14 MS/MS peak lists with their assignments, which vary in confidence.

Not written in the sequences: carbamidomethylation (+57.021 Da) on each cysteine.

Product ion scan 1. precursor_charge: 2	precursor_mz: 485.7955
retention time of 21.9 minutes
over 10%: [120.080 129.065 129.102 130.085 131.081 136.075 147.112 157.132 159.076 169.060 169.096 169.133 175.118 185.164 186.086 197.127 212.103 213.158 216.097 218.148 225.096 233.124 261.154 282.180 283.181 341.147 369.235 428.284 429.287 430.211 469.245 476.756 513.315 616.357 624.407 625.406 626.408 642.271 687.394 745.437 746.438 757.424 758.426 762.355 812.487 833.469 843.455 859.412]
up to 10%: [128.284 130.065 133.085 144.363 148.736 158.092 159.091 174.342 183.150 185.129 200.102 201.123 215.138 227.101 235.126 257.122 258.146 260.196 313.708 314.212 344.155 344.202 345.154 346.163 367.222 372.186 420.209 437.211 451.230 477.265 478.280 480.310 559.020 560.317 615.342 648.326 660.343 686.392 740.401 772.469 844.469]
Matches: no peptide assigned
Precursor neutral mass: 969.576 Da

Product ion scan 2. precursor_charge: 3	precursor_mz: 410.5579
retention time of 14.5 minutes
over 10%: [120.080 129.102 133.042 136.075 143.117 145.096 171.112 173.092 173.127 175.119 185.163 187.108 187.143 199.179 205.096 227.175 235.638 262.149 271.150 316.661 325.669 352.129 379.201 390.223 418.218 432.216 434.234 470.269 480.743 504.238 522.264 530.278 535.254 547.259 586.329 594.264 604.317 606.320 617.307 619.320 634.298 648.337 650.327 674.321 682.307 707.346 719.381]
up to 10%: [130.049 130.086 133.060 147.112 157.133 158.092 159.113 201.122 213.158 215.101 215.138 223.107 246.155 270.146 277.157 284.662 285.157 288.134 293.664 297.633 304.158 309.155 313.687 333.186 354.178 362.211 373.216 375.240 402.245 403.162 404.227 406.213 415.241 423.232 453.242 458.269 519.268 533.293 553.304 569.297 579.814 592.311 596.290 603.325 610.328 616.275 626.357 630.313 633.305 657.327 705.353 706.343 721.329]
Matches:
#1 AVVDRESANIR (prob. 85%)
Theoretical neutral mass: 1228.6524 Da
Protein's organism: Caenorhabditis elegans
Precursor neutral mass: 1228.652 Da
Labelled peaks: a2 143.117; y1-NH3 158.092; b2 171.112; y1 175.119; b5-H2O^2 262.149; y3 402.245; y7^2 423.232; internal VVDR 470.269; y8^2 480.743; b10-H2O^2 519.268; y9^2 530.278; y10^2 579.814

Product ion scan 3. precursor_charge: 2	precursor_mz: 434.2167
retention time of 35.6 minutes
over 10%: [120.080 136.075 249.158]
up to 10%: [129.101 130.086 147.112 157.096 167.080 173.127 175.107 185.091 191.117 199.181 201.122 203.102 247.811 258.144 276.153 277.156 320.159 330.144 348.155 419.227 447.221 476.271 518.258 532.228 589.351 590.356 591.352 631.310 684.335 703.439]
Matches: unidentified
Precursor neutral mass: 866.419 Da

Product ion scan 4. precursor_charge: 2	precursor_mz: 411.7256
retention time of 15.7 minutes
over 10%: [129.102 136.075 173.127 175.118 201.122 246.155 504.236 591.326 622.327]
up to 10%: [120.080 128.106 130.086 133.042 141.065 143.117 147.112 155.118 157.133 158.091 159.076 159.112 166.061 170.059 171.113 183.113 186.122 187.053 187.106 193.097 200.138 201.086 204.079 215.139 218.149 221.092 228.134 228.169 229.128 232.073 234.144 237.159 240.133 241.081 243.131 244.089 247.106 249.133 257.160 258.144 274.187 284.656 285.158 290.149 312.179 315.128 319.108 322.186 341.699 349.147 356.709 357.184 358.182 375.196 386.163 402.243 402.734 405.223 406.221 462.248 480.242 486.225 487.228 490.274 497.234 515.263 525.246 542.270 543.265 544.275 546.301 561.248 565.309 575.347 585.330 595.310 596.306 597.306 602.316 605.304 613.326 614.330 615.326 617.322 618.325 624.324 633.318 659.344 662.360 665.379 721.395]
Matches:
#1 TVGYQVR (prob. 95%)
Theoretical neutral mass: 821.4396 Da
Protein's organism: Caenorhabditis elegans
Precursor neutral mass: 821.437 Da
Labelled peaks: imm. Y 136.075; y1-NH3 158.091; a2 173.127; y1 175.118; b2-H2O 183.113; internal GY-CO 193.097; internal QV-CO 200.138; b2 201.122; internal GY 221.092; internal QV 228.134; b3-H2O 240.133; y2-NH3 257.160; b3 258.144; y2 274.187; internal GYQ 349.147; y3 402.243; y4 565.309; y5-NH3 605.304; y5 622.327; y6 721.395

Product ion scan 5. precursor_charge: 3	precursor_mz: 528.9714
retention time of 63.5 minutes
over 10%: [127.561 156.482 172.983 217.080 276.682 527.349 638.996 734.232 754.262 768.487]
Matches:
#1 SELAGVIM(+15.99)GLAPLIGK (prob. 60%)
Precursor neutral mass: 1583.892 Da
Labelled peaks: b2 217.080; y5 527.349; y8 768.487

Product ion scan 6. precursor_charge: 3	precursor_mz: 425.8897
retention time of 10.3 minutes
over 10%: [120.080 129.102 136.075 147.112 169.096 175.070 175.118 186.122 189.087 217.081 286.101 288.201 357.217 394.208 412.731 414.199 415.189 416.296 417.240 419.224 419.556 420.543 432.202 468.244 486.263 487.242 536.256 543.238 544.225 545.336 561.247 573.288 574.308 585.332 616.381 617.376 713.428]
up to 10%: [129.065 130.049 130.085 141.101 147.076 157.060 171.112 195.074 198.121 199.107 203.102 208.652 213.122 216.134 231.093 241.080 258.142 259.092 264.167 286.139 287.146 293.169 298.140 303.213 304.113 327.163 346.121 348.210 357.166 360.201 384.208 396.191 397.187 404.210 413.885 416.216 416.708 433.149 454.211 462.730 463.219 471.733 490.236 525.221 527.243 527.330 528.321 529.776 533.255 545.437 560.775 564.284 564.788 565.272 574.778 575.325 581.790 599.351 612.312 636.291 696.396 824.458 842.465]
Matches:
#1 LGDQDTTEKLR (prob. 95%)
Theoretical neutral mass: 1274.6466 Da
Protein's organism: Caenorhabditis elegans
Precursor neutral mass: 1274.647 Da
Labelled peaks: b2 171.112; y1 175.118; y3^2 208.652; a3 258.142; y4-H2O^2 264.167; b3 286.139; y2 288.201; b4-H2O 396.191; b4 414.199; y3 416.296; y8-NH3^2 487.242; y4-H2O 527.330; y4-NH3 528.321; y4 545.336; y10^2 581.790

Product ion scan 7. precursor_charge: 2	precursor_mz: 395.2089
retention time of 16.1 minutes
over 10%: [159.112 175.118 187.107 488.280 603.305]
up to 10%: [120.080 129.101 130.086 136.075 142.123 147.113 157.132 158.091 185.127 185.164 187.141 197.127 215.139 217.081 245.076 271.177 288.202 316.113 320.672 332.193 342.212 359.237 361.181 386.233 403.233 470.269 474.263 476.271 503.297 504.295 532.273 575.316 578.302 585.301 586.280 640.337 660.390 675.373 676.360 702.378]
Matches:
#1 SVAELDR (prob. 80%)
Precursor neutral mass: 788.403 Da
Labelled peaks: y1-NH3 158.091; a2 159.112; y1 175.118; b2 187.107; y3 403.233; y4 532.273; y5-H2O 585.301; y5-NH3 586.280; y5 603.305; y6 702.378

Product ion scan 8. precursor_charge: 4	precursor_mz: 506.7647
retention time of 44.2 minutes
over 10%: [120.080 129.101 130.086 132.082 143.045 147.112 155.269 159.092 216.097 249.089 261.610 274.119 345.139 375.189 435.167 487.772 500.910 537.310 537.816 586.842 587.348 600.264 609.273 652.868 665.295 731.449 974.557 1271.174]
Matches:
#1 SQEFTQMVVDKLDEVKK (prob. 90%)
Theoretical neutral mass: 2023.0296 Da
Protein's organism: Caenorhabditis elegans
Precursor neutral mass: 2023.030 Da
Labelled peaks: imm. F 120.080; y1-H2O 129.101; y1-NH3 130.086; y1 147.112; b2 216.097; b3 345.139; y8^2 487.772; y9^2 537.310; y9^2+i 537.816; y10^2 586.842; y10^2+i 587.348; y8 974.557

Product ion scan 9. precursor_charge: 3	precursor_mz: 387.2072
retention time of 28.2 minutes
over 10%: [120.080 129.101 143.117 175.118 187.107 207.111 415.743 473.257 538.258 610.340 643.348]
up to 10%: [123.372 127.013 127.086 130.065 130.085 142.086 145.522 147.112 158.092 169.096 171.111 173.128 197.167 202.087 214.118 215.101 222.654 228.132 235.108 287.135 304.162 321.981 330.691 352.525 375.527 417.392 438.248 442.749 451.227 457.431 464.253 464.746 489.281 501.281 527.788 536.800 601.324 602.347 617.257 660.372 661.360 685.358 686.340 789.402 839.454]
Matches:
#1 DVDGLSELRR (prob. 80%)
Precursor neutral mass: 1158.600 Da
Labelled peaks: internal GL-CO 143.117; y1-NH3 158.092; internal GL 171.111; y1 175.118; a2 187.107; b2 215.101; y3^2 222.654; y5^2 330.691; y7^2 415.743; y8-H2O^2 464.253; y8-NH3^2 464.746; y8^2 473.257; y5-NH3 643.348; y5 660.372

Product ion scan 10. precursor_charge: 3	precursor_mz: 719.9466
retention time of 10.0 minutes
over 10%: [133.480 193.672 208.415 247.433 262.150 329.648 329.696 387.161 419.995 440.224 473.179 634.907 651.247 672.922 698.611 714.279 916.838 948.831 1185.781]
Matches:
#1 RRDDDDGDVSM(+15.99)TGDDDDSR (prob. 60%)
Precursor neutral mass: 2156.818 Da
Labelled peaks: y2 262.150; b5^2 329.648; b6^2 387.161; b8^2 473.179; precursor-CH4SO^3 698.611; b17^2 948.831

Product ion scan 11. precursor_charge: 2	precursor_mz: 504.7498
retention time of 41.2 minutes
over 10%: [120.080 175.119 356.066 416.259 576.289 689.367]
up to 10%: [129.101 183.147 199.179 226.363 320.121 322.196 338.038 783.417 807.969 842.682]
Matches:
#1 DGFLCQLR (prob. 85%)
Theoretical neutral mass: 1007.4859 Da
Protein's organism: Caenorhabditis elegans
Precursor neutral mass: 1007.485 Da
Labelled peaks: imm. F 120.080; y1 175.119; b3 320.121; y3 416.259; y4 576.289; y5 689.367

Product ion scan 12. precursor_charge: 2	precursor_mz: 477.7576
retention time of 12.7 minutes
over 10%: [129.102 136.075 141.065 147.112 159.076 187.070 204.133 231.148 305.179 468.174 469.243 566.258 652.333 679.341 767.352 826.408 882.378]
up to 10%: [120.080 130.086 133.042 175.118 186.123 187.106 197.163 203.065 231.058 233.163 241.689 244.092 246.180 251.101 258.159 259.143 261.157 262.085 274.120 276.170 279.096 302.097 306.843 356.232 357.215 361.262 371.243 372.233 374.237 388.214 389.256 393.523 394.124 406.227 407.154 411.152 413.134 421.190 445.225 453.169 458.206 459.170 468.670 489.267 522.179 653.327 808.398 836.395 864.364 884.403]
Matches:
#1 KFISMNSK (prob. 55%)
Precursor neutral mass: 953.501 Da
Labelled peaks: imm. F 120.080; y1-H2O 129.102; y1-NH3 130.086; y1 147.112; b2-H2O 258.159; b2-NH3 259.143; b2 276.170; a3 361.262; b3-H2O 371.243; b3 389.256; precursor-NH3^2 469.243; y5 566.258; y6 679.341; b7 808.398; y7 826.408

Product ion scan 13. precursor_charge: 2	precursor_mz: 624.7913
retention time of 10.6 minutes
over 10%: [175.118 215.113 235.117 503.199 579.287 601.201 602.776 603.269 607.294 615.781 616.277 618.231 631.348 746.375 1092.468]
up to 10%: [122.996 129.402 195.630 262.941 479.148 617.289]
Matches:
#1 RACDDVGAATGR (prob. 90%)
Theoretical neutral mass: 1247.5677 Da
Protein's organism: Caenorhabditis elegans
Precursor neutral mass: 1247.568 Da
Labelled peaks: y1 175.118; y2-NH3 215.113; b4 503.199; b5-NH3 601.201; precursor-H2O^2 615.781; precursor-NH3^2 616.277; b5 618.231; y7 631.348; y8 746.375; y11 1092.468

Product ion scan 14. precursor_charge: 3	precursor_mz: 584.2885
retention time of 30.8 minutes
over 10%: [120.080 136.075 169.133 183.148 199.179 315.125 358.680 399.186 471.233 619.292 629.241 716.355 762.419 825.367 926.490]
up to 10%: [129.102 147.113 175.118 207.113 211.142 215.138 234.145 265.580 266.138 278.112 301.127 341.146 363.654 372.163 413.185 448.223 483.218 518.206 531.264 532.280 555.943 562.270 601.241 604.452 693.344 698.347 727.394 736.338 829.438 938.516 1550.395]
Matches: none found
Precursor neutral mass: 1749.844 Da

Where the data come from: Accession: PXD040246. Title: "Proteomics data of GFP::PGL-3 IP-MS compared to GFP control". This sample is of Caenorhabditis elegans origin. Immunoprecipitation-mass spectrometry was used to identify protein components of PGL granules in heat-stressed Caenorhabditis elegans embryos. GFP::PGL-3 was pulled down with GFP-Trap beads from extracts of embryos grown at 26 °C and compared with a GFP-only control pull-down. Sample conditions: material: embryos; treatment: heat stress (26 °C); extract: GFP-Trap immunoprecipitation. Digestion of the proteins employed trypsin. The mass spectrometer used was Orbitrap Exploris 480, with HCD as the fragmentation method.